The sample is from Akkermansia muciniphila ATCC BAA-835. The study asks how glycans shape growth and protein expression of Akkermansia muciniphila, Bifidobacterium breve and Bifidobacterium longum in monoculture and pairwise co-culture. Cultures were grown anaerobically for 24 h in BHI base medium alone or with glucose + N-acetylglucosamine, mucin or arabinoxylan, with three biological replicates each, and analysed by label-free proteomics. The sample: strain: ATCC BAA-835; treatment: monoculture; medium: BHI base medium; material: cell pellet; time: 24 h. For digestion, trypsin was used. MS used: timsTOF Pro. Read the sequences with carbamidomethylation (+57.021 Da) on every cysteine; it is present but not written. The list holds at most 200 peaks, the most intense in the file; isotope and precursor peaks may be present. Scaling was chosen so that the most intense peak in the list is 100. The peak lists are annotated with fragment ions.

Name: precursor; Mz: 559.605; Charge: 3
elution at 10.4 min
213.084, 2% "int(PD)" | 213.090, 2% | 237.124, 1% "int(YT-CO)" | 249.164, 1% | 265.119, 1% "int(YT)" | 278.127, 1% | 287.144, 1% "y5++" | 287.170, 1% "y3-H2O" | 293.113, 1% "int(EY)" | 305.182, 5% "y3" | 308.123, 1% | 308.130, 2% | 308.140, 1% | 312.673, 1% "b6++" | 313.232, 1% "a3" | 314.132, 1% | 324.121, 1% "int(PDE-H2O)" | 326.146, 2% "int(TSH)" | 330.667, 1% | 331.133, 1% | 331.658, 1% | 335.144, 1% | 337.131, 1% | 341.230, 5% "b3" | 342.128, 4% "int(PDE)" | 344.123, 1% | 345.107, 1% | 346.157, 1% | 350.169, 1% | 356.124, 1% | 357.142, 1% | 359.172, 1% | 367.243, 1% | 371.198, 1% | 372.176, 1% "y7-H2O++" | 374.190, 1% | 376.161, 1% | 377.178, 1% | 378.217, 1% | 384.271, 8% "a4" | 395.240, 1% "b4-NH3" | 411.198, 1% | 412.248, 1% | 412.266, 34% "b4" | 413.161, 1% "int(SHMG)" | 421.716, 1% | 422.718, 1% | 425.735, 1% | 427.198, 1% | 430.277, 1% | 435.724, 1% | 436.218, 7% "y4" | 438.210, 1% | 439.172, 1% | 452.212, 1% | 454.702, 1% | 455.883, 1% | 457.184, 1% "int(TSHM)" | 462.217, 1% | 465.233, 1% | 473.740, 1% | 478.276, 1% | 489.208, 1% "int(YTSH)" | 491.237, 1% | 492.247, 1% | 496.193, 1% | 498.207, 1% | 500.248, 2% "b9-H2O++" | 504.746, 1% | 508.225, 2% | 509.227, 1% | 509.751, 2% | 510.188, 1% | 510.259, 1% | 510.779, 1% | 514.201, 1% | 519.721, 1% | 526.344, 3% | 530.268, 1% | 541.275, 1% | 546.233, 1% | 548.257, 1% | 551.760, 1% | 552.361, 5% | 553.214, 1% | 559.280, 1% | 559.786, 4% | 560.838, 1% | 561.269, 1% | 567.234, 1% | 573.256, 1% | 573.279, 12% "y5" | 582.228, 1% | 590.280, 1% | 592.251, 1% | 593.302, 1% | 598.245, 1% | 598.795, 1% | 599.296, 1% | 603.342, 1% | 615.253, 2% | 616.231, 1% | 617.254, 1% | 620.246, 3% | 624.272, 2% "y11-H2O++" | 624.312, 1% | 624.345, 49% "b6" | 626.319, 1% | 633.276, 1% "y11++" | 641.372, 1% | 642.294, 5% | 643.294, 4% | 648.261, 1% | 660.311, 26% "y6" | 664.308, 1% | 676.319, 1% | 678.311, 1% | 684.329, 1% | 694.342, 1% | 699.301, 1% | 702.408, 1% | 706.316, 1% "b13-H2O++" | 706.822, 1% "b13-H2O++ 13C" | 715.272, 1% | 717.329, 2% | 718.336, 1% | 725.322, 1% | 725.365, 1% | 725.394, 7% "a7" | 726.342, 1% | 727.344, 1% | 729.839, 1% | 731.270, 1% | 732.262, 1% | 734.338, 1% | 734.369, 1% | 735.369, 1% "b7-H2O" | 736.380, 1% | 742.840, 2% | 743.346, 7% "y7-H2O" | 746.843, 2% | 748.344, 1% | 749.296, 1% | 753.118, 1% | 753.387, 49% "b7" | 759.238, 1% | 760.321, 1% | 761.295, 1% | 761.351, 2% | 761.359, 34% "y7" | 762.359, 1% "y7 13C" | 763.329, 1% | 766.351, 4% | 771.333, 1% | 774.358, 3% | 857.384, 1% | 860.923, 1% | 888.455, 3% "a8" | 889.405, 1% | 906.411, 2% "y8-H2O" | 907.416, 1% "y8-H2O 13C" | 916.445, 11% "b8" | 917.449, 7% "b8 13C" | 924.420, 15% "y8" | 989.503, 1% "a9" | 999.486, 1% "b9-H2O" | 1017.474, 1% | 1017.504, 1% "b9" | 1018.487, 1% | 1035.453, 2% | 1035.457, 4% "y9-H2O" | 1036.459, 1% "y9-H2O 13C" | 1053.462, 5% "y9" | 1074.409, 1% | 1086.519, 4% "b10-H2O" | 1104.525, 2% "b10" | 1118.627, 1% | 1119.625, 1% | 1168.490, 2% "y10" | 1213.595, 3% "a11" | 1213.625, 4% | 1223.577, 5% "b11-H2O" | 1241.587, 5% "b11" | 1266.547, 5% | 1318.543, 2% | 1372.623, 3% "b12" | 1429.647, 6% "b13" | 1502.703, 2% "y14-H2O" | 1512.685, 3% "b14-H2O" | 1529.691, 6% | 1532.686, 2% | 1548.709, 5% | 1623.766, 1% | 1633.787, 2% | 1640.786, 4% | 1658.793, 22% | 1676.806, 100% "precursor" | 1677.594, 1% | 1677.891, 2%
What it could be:
#1 RIAAPDEYTSHMGTK (99%)
Theoretical neutral mass: 1675.7988 Da
Matched intensity: 72%
Cleavages seen: 11 of 14
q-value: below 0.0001
Protein: Beta-ketoacyl-[acyl-carrier-protein] synthase III (fabH, B2UPJ0)
Observed mass: 1675.793 Da
Residues the ladder does not order: R1-A3, T14-K15